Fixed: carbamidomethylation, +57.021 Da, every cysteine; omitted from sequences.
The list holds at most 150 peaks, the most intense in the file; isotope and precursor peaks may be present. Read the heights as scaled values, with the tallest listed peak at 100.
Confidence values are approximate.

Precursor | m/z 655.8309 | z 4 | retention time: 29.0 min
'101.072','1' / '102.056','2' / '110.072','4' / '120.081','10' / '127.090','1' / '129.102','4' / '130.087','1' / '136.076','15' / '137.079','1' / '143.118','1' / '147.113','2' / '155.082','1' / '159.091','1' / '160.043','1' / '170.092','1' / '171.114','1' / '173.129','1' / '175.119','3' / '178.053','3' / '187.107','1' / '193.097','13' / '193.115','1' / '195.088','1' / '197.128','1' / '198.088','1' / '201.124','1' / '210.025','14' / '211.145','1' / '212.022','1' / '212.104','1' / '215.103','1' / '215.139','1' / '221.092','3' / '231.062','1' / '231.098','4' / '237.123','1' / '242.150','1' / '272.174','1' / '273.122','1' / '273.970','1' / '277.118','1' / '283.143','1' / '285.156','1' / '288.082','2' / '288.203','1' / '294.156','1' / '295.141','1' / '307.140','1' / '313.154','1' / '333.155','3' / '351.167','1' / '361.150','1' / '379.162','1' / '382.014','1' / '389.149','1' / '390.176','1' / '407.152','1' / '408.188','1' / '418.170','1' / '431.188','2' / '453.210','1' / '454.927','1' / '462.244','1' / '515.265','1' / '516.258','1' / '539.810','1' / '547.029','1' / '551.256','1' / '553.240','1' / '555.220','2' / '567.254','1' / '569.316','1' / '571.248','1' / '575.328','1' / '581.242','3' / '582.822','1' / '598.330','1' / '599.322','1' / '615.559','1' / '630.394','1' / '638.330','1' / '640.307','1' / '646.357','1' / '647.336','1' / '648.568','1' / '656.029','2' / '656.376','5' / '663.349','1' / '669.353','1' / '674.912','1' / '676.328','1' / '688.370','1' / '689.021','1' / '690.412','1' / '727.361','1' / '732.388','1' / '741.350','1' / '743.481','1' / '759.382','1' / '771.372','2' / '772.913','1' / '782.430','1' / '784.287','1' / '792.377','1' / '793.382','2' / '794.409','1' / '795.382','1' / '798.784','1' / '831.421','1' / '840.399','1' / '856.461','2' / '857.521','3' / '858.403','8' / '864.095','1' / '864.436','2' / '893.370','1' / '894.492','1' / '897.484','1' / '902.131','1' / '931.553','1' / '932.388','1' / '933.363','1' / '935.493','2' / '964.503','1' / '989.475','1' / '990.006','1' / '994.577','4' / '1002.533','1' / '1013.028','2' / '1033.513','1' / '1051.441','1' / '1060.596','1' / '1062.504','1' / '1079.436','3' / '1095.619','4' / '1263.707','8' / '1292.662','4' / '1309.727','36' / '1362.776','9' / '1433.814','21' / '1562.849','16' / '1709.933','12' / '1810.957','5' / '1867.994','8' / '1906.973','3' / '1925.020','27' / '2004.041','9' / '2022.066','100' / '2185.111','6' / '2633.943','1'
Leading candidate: GYGGTYPGGTFEAVVNRPVHVTWR
Match confidence: 99%
Not ruled out: n/a
Modified residues: none; Calculated mass: 2619.2983 Da; Bond coverage: 15 of 23; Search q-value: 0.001; Protein match: Twinarginine translocation pathway protein, putative (ACA1_068450, L8HFQ2); Position in protein: 78-101; Measured neutral mass: 2619.294 Da; Peptide ends: one end was not made by the enzyme; Order taken from the database: G1-Y2, G3-T5, N16-R17, P18-V21, T22-W23
Peak assignments:
2022.066,y18
1925.020,y17
1433.814,y12
1562.849,y13
136.076,immonium Y
193.097,a2
1709.933,y14
120.081,immonium F
2004.041,y18-H2O
1362.776,y11
1263.707,y10
1867.994,y16
2185.111,y19
1810.957,y15
110.072,immonium H
175.119,y1
221.092,b2
581.242,b6-H2O
102.056,immonium E
201.124,internal-VT
582.822,y9(2+)
155.082,internal-PG
212.104,internal-PGG
418.170,b5-H2O
143.118,internal-AV-CO
171.114,internal-AV
159.091,immonium W
137.079,immonium Y M+1
277.118,internal-FE
173.129,internal-VT-CO
197.128,internal-PV
1002.533,y18-H2O(2+)
893.370,b10-H2O
894.492,y7
454.927,y11(3+)
897.484,y15-NH3(2+)
462.244,y3
379.162,internal-YGGT

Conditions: The sample was sourced from Acanthamoeba castellanii str. Neff. Sample details: strain: Neff; material: purified mature cyst walls. Proteins were cut into peptides with trypsin.